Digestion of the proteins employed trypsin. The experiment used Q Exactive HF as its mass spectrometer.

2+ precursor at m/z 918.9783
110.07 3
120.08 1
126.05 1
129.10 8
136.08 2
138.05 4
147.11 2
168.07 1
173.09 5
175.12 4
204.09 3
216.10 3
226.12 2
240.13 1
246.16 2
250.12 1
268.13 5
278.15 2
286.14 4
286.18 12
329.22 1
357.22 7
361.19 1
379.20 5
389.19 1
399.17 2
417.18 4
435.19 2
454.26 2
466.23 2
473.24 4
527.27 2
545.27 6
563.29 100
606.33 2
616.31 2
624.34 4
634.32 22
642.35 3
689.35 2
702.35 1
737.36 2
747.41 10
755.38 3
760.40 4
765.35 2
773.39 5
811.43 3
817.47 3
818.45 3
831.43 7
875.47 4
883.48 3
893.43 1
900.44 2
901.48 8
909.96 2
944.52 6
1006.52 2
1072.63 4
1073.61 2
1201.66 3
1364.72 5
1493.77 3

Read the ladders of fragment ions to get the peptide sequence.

The precursor is at m/z 918.9783, its charge is 2+, and its neutral mass is 1835.942 Da.

y ions: C-terminus first, starting mass water plus a proton (19.018):
y1 175.12: +156.10 = R
y2 246.16: +71.04 = A
y ion 689.35: +443.19 = an unread stretch
y ion 760.40: +71.05 = A
y ion 831.43: +71.03 = A
y ion 944.52: +113.09 = L/I
y ion 1201.66: +257.14 = possibly E + K, or R + T (order not shown)
y ion 1364.72: +163.06 = Y
y ion 1493.77: +129.05 = E
Intact peptide (MH+) less the final y ion: 343.18 = an unread stretch

b series | from N-terminus | start H+ (1.007):
b2 216.10: +215.09 = possibly N + T, or Q + S (order not shown)
b4 473.24: +257.14 = possibly E + K, or R + T (order not shown)
b6 765.35: +292.11 = possibly E + Y (order not shown)
b7 893.43: +128.08 = K
b8 1006.52: +113.09 = L/I

Given the precursor mass, the b ion at 216.10 and the y ion at 1493.77 break bonds that are 128.09 apart: K
Given the precursor mass, the b ion at 765.35 and the y ion at 1201.66 break bonds that are 129.05 apart: E

Sequence with mass gaps: [215.09 Da]KEYEKLAA[443.19 Da]AR. Read L as L or I.

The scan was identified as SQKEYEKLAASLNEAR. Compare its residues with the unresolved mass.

215.09 = SQ (calculated 215.091)
443.19 = SLNE (calculated 443.202)
Total: 1835.938 Da calculated, 1835.942 Da from the precursor.

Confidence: 0.99
Matched peaks:
m/z 175.12: y1
m/z 246.16: y2
m/z 689.35: y6
m/z 760.40: y7
m/z 831.43: y8
m/z 944.52: y9
m/z 1201.66: y11
m/z 1364.72: y12
m/z 1493.77: y13
m/z 811.43: y14(2+)
m/z 875.47: y15(2+)
m/z 216.10: b2
m/z 473.24: b4
m/z 765.35: b6
m/z 893.43: b7
m/z 1006.52: b8
m/z 909.96: precursor-H2O(2+)
m/z 136.08: imm(Y)